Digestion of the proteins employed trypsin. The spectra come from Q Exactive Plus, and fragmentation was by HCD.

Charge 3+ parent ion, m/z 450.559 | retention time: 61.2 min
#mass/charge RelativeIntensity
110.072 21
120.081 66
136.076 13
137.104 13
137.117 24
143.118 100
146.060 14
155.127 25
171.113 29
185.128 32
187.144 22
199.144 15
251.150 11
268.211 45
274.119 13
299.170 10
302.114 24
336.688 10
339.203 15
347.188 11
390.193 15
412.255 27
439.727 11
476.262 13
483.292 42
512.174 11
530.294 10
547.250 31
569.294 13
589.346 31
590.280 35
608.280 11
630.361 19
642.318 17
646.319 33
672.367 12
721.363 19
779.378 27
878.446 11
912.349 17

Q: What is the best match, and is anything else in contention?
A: {"AVDWVHSDGDLK[Label:13C(6)15N(2)]": "almost certain"}

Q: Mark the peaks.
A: 155.127 [y1], 268.211 [y2], 642.318 [y6], 779.378 [y7], 390.193 [y7^2+], 878.446 [y8], 439.727 [y8^2+], 590.280 [y10^2+], 171.113 [b2], 137.117 [y1-H2O], 143.118 [a2], 110.072 [imm(H)]

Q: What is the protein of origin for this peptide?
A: GM12308p (CG32549-RA, D0IQG9), residues 331 to 342; the same sequence is also encoded elsewhere (other genes: 1).